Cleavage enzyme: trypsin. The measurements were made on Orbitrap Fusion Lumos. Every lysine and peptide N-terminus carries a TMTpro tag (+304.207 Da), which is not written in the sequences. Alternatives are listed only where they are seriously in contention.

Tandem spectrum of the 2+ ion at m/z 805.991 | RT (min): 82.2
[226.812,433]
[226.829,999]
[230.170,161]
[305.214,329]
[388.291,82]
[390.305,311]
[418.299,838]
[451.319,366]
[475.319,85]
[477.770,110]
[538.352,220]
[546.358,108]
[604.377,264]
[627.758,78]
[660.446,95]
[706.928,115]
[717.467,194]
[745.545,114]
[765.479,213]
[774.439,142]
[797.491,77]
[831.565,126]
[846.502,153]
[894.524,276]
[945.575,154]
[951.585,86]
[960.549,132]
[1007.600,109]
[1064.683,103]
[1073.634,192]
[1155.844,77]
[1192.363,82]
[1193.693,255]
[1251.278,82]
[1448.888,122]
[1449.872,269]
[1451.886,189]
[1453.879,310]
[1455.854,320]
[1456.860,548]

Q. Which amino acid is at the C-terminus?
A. K (lysine).

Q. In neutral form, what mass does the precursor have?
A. The calculation (m/z − 1.00728) × 2 returns 1609.967 Da.

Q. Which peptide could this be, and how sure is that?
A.
#1 IWIENLSK (99%)

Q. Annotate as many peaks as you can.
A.
b1	418.299
y1	451.319
whole tag	305.214
a1	390.305
y5	894.524
b2	604.377
y7	1193.693
y2	538.352
y4	765.479
b3	717.467
b6	1073.634
b4	846.502
b5	960.549
y6	1007.600

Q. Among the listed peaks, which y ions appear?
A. y1, y2, y4, y5, y6 and y7.

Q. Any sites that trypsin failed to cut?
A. It has none.